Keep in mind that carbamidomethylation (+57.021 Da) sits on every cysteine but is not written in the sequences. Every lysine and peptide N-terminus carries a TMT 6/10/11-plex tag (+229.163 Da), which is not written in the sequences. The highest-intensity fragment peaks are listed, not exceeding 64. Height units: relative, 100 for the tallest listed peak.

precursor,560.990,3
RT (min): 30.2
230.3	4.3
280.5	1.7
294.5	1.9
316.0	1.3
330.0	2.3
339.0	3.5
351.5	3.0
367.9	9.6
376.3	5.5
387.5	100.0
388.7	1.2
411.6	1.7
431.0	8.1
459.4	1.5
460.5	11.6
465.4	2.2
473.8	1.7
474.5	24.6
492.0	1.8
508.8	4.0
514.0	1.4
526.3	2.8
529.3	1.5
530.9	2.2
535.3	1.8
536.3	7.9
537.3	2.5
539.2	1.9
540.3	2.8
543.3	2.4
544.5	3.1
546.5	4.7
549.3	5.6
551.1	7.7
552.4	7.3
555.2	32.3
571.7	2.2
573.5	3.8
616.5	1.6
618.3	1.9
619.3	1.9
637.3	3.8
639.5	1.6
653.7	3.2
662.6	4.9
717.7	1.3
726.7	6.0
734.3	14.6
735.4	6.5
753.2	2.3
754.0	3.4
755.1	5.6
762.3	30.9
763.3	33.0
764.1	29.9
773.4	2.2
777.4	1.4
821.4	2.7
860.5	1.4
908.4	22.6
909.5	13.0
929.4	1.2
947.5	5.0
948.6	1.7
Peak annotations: y_1 (376.3); y_2 (536.3); y_3 (637.3); y_4 (734.3); y_4++ (367.9); y_5 (821.4); y_6 (908.4); b_3 (773.4); b_3++ (387.5); b_4 (860.5); b_4++ (431.0); b_5 (947.5); b_5++ (474.5); b_7++ (573.5); prec-H2O+++ (555.2); y_2 iso1 (537.3); y_4 iso1 (735.4); y_6 iso1 (909.5); b_5 iso1 (948.6)
Best match: KADSSPTCK
Assignment confidence: high
PTMs: only the fixed ones; Chemical formula: C63[13C]12H128N15[15N]3O22S; Calculated monoisotopic mass: 1679.9485 Da; Explained intensity: 55%; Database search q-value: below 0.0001

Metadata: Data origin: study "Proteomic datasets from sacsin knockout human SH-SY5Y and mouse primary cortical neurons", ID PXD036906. Source species: Mus musculus. The enzyme used for digestion was trypsin. Fragmentation was carried out by CID. Fragment m/z values are accurate only to about 0.5.